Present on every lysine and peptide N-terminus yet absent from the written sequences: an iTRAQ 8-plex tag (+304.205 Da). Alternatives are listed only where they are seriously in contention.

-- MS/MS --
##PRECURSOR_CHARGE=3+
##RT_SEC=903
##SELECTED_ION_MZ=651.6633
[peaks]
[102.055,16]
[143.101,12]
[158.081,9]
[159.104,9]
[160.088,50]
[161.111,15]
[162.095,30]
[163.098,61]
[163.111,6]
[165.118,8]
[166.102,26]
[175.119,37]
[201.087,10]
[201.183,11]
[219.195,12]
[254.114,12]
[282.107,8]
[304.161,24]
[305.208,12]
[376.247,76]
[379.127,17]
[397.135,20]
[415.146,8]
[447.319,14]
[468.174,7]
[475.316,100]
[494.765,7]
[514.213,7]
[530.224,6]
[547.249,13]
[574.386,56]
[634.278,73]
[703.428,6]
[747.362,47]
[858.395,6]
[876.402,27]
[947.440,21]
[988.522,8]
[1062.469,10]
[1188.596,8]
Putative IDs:
1. AVVETSDAELSNEER	99%
Chemical formula: C73[13C]7H133N22[15N]O33; Theoretical neutral mass: 1951.9641 Da; Mass error: +2.0 ppm; Backbone bonds with an ion: 12 of 14; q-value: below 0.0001; Protein match: Tyrosine 3-monooxygenase/tryptophan 5-monooxygenase activation protein, beta polypeptide like (A0A3Q1F606); Residues: 31-45; Stretches of unproven order: T5-S6, N12-E13
Identified fragments: 102.055: Imm-E, 175.119: y1+, 201.087: internal AE, 304.161: y2+, 376.247: b1+, 447.319: a2+, 475.316: b2+, 530.224: y4-NH3+, 547.249: y4+, 574.386: b3+, 634.278: y5+, 703.428: b4+, 747.362: y6+, 858.395: y7-H2O+, 876.402: y7+, 947.440: y8+, 988.522: b7-H2O+, 1062.469: y9+, 1188.596: b9-H2O+

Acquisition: Sampled organism(s): Acanthochromis polyacanthus. Recorded for this sample: material: whole brain; time: juvenile, 5 weeks old; extract: protein, tryptic peptides, SCX fractionated; mixed channels: control and elevated CO2 (short-term, long-term, inter-generational) for sensitive and tolerant parental phenotypes. Proteins were proteolysed with trypsin. The measurements were made on Q Exactive HF.